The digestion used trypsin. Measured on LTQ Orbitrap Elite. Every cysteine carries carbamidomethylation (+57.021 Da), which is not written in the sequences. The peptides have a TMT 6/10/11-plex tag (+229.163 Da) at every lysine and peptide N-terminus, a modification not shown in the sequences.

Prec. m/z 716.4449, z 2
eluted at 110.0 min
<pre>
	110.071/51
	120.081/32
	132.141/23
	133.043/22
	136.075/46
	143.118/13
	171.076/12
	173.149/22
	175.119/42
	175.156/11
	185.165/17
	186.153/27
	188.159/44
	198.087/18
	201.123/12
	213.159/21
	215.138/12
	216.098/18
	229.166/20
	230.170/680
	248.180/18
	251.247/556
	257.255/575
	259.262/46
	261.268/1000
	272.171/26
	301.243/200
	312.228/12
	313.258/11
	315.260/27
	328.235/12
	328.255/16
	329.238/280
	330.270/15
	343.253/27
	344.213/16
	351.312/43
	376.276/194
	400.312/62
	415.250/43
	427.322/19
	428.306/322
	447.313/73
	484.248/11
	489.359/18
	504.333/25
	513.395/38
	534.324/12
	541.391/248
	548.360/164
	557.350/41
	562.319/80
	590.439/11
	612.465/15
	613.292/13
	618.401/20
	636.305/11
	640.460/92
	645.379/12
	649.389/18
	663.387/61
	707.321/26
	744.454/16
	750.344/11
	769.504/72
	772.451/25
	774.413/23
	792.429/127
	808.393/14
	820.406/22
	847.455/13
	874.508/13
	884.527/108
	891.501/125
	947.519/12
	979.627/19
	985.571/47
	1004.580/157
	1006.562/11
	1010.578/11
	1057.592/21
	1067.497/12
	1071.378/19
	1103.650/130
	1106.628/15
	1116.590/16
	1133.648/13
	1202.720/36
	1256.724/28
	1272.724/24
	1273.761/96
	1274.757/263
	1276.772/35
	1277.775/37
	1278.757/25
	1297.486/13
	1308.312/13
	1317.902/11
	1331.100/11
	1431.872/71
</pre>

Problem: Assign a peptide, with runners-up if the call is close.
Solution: VVIVEDTAK
Confidence in the match: high, 99%
Competing matches: none

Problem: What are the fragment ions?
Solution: y1 = 376.276, y2 = 447.313, y3 = 548.360, y4 = 663.387, y5 = 792.429, y6 = 891.501, y7 = 1004.580, y8 = 1103.650, b1 = 329.238, b2 = 428.306, b3 = 541.391, b4 = 640.460, b5 = 769.504, b6 = 884.527, b7 = 985.571, y4-H2O = 645.379, y5-H2O = 774.413, a1 = 301.243, a2 = 400.312, a3 = 513.395, a4 = 612.465, int(VIV) = 312.228, whole tag = 230.170